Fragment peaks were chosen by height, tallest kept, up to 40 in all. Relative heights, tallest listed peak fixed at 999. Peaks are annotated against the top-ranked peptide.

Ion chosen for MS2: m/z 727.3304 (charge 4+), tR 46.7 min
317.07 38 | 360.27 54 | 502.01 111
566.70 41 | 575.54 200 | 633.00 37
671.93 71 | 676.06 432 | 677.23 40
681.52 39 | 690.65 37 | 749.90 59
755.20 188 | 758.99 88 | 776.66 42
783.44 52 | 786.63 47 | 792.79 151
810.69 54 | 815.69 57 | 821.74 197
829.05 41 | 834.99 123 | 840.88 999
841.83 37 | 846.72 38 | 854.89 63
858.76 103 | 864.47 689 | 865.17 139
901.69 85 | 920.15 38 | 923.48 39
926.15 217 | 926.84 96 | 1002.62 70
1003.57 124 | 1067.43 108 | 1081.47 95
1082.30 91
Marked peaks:
1002.62: y9
502.01: y9^2
575.54: y10^2
755.20: y13^2
1081.47: y19^2
758.99: y20^3
792.79: y21^3
840.88: y23^3
864.47: y24^3
926.15: y26^3
317.07: b3
821.74: b16^2 or y22^3
Peptide: MGQAGSTISNS(fo)HAQPFDFPDDSQNAKK, very low, 10%; alternatively MGQAGS(fo)TISNSHAQPFDFPDDSQNAKK, very low, 10%; alternatively MGQAGSTIS(fo)NSHAQPFDFPDDSQNAKK, very low, 10%; alternatively MGQAGST(fo)ISNSHAQPFDFPDDSQNAKK, very low, 5%; alternatively none of these, medium, 65%

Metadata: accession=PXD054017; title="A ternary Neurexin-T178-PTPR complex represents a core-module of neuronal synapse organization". Species in the dataset: Mus musculus and Rattus norvegicus. Protease used: trypsin. The fragment scans are low resolution (about ±0.5 m/z).